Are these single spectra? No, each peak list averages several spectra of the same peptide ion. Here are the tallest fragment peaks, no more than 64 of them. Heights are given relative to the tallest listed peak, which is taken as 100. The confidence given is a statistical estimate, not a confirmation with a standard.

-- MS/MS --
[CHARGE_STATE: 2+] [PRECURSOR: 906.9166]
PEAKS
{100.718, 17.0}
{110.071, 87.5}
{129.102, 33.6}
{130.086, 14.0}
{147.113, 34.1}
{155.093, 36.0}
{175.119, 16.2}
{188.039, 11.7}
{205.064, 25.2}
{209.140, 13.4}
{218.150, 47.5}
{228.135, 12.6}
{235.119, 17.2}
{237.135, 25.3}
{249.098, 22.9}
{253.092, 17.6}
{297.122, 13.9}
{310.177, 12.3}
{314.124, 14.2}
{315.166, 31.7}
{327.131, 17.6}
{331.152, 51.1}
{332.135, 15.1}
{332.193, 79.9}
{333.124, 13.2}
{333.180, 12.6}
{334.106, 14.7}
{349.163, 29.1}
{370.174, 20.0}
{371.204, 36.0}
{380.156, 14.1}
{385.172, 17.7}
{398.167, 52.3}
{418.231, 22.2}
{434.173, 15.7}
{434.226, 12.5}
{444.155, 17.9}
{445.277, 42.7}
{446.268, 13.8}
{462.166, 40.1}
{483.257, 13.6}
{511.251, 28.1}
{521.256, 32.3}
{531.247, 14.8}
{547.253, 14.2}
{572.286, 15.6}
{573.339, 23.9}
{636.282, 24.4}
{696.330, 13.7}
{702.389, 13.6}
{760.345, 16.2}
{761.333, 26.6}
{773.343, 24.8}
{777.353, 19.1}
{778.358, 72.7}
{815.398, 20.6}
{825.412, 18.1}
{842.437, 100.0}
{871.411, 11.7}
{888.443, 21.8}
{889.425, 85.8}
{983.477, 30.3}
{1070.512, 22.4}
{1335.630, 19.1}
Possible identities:
* N[Deamidated]PHQHQSPLHDSSEAK, 90%
* NPHQ[Deamidated]HQSPLHDSSEAK, 10%
Mods: deamidation on N1 | Formula: C75H113N25O28 | Theoretical neutral mass: 1811.8187 Da | Matched intensity: 24% | Backbone bonds with an ion: 9 of 15 | Protein: Catalase HPII (katE, P21179) | Protein positions: 8-23 | Organism: Escherichia coli
Annotated peaks (top candidate):
110.071 → imm(H)
129.102 → y1-H2O
130.086 → y1-NH3
147.113 → y1
218.150 → y2
332.135 → b3-H2O
434.226 → y4
521.256 → y5
531.247 → internal-HQHQ
636.282 → y6
773.343 → y7
983.477 → y9
1070.512 → y10
1335.630 → y12

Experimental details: In terms of species, the sample is from Escherichia coli. Fragmentation = HCD.